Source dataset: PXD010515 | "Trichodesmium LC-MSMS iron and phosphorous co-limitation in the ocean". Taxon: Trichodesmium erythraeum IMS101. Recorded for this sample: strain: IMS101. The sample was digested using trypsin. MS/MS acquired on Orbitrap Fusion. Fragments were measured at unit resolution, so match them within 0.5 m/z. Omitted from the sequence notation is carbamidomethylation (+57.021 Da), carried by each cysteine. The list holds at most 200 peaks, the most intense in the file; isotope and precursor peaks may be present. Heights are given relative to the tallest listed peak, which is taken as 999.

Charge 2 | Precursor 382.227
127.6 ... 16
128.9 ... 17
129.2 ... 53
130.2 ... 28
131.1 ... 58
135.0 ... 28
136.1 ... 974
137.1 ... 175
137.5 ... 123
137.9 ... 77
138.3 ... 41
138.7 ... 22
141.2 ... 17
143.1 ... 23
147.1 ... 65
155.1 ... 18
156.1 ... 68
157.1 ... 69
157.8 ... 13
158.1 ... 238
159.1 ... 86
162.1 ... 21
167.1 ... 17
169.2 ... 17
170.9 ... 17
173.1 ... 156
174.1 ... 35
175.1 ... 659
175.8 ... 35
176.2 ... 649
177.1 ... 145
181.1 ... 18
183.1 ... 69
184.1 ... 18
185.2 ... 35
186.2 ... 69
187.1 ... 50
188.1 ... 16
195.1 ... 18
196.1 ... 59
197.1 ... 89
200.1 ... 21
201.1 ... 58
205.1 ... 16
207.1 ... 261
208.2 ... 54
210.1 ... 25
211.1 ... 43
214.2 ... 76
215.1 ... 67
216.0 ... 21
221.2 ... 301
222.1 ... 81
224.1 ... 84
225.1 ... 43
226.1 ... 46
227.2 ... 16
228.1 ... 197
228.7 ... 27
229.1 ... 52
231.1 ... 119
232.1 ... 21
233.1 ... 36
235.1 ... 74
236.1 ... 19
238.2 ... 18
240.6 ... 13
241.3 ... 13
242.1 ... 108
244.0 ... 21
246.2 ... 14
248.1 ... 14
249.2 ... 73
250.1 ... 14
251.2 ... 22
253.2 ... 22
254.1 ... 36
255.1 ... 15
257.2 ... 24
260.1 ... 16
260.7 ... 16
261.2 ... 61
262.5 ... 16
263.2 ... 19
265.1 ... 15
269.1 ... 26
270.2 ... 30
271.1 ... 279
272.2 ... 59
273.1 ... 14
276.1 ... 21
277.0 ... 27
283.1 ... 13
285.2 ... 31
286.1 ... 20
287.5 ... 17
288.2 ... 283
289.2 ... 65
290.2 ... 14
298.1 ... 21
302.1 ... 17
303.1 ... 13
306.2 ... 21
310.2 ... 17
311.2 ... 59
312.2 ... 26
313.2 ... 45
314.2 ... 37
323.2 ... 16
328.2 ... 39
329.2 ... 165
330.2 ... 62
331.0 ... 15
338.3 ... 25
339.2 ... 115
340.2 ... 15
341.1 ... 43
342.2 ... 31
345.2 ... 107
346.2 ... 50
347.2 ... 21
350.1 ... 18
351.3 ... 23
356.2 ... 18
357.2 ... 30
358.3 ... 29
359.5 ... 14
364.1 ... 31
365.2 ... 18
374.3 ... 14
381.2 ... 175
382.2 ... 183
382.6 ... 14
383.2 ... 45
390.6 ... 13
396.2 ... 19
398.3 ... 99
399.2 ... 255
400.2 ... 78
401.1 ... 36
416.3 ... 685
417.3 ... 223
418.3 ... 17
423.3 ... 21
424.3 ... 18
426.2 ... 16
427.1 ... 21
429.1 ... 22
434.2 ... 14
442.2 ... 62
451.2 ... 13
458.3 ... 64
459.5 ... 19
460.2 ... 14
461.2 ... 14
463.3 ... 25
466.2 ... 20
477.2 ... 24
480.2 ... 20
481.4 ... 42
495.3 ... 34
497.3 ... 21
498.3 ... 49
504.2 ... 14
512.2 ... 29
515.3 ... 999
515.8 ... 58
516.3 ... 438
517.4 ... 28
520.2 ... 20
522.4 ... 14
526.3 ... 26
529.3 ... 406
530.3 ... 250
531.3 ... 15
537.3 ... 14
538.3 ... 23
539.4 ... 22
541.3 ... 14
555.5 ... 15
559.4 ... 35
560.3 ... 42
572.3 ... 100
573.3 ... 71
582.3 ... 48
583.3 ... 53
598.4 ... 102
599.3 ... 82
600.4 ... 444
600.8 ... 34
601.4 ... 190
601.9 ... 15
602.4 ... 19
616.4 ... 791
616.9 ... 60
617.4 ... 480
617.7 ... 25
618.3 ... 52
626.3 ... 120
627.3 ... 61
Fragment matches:
175.1,y1 +R
345.2,y3 +GI
616.4,y6 +GTI
306.2,b3 +FGT
158.1,y1-17
598.4,y6-18
271.1,y2-17 or y5-18(2+)
288.2,y2 or b3-18
Candidates:
* FGTIGIR - 0.90
* FTGIGIR - 0.05
Elemental formula: C35H58N10O9; Calculated mass: 762.4388 Da; Taxon: Trichodesmium erythraeum; Measured neutral mass: 762.439 Da; Order not fixed by the main ion series: G2-T3, G5-I6